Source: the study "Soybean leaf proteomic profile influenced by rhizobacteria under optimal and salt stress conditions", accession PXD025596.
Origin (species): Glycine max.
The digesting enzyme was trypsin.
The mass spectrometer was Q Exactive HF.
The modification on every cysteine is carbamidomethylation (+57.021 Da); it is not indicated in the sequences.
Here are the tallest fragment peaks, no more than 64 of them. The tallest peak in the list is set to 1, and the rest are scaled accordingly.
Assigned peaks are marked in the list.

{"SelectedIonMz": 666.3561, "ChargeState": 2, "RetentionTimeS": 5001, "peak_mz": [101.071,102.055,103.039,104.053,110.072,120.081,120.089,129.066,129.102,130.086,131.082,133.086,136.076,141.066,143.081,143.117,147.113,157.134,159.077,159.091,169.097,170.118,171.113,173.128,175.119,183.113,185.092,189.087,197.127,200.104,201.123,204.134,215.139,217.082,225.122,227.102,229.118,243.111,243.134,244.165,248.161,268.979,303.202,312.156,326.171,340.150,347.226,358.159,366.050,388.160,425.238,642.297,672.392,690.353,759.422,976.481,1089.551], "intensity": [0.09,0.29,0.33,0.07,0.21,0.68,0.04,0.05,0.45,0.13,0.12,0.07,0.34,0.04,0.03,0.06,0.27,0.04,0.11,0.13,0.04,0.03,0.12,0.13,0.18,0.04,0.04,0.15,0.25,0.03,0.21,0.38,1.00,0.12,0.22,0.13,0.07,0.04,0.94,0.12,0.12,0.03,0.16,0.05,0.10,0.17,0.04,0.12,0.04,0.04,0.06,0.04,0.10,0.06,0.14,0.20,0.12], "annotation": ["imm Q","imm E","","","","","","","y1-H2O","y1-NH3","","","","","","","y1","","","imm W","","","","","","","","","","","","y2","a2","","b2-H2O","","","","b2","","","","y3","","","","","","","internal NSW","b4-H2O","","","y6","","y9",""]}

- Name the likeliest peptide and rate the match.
  IEISAQNSWVGK, probability 90%